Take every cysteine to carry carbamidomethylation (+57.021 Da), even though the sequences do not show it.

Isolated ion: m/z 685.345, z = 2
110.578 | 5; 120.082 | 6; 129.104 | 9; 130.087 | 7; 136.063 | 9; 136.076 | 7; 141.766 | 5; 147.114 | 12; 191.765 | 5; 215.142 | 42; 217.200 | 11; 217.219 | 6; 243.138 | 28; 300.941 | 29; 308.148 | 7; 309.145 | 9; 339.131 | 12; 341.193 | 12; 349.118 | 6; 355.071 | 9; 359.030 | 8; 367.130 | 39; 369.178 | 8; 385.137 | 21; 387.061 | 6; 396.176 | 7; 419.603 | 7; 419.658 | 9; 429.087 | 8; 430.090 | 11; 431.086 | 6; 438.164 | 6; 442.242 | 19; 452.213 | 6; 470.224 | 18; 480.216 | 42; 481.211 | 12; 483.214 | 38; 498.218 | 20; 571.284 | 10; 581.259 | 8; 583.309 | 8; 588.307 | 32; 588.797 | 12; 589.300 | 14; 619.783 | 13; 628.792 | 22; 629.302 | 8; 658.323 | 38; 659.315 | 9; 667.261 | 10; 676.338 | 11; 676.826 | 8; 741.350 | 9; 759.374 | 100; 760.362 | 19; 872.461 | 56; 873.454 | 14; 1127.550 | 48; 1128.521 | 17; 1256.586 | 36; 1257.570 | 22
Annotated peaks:
| m/z | ion |
|---|---|
| 147.114 | y1 |
| 341.193 | y3 |
| 442.242 | y4 |
| 571.284 | y5 |
| 658.323 | y6 |
| 759.374 | y7 |
| 872.461 | y8 |
| 1127.550 | y11 |
| 1256.586 | y12 |
| 628.792 | y12^2+ |
| 243.138 | b2 |
| 498.218 | b5 |
| 129.104 | y1-18 |
| 130.087 | y1-17 |
| 741.350 | y7-18 |
| 619.783 | y12-18^2+ |
| 480.216 | b5-18 |
| 215.142 | a2 |
| 676.338 | precursor-18^2+ |
| 676.826 | precursor-17^2+ |
| 369.178 | N[Ammonia-loss]GTI internal |
| 385.137 | EN[Ammonia-loss]GT internal |
First choice: IEN[Ammonia-loss]GTITSETGHK
Estimated confidence: 0.70
Alternatives: none in contention
Neutral mass: 1368.675 Da

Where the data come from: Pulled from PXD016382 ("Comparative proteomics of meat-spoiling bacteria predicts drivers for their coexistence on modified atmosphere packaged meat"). Experimental condition: material: bacterial cells; medium: meat simulation medium; time: exponential growth phase. Digestion was done with trypsin. For these measurements the instrument was Q Exactive HF-X and fragmentation was done by HCD.